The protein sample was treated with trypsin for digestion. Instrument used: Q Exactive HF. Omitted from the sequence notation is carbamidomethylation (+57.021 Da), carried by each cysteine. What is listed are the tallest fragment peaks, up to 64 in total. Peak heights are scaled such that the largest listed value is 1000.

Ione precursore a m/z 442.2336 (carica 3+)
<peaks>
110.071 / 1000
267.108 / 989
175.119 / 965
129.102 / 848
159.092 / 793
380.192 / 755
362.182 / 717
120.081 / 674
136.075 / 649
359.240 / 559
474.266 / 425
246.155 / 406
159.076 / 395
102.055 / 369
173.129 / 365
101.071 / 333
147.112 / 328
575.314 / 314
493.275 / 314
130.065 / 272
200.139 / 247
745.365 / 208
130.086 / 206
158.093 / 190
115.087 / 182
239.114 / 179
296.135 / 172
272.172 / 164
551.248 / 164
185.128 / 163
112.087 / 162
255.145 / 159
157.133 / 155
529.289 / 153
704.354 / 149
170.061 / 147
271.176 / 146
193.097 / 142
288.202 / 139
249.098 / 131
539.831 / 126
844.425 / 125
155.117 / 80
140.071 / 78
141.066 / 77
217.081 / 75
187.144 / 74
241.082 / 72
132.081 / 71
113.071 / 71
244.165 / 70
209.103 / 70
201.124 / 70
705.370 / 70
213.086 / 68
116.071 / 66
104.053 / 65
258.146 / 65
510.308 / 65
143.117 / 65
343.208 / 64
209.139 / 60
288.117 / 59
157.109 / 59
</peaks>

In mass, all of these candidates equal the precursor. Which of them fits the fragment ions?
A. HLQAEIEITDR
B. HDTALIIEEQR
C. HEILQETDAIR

Best fit: C

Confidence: 99%
Matched peaks: 101.071: imm. Q, 102.055: imm. E, 110.071: imm. H, 112.087: imm. R-NH3, 157.109: y1-H2O, 157.133: int(AI-CO), 158.093: y1-NH3, 175.119: y1, 185.128: int(AI), 217.081: int(TD), 239.114: a2, 249.098: b2-H2O, 267.108: b2, 271.176: y2-NH3, 288.117: int(TDA), 288.202: y2, 359.240: y3, 362.182: b3-H2O, 380.192: b3, 474.266: y4, 493.275: b4, 575.314: y5, 704.354: y6